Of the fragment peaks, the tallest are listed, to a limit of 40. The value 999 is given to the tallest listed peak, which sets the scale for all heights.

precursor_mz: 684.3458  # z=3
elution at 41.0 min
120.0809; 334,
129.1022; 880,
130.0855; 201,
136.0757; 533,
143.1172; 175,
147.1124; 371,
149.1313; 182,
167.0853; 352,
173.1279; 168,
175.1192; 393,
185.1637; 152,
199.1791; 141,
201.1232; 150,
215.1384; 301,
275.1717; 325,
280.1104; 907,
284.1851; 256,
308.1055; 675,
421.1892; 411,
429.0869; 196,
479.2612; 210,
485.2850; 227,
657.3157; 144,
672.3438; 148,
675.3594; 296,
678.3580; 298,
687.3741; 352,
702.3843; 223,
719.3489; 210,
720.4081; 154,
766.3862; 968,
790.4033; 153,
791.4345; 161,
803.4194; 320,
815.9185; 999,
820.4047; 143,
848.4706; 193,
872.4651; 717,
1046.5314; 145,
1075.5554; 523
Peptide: C(+57.02)FIVGADNVGSKQMQQIR (good, 90%)
Chemical formula: C86H143N27O27S2; Explained intensity: 48%; Observed mass: 2050.016 Da; Order taken from the database: C1-F2, G5-V9, G10-K12, M14-I17
Assigned peaks: 120.0809 Imm-F | 175.1192 y1 | 280.1104 a2 | 308.1055 b2 | 421.1892 b3 | 675.3594 y5 | 766.3862 y14^2 | 803.4194 y6 | 815.9185 y15^2 | 872.4651 y16^2 | 1075.5554 y9

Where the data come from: The sample comes from Homo sapiens. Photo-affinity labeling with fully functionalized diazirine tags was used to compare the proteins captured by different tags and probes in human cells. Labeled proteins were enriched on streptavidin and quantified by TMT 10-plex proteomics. Protein cleavage by trypsin. Fragmentation by HCD; spectra measured on Orbitrap Fusion Lumos.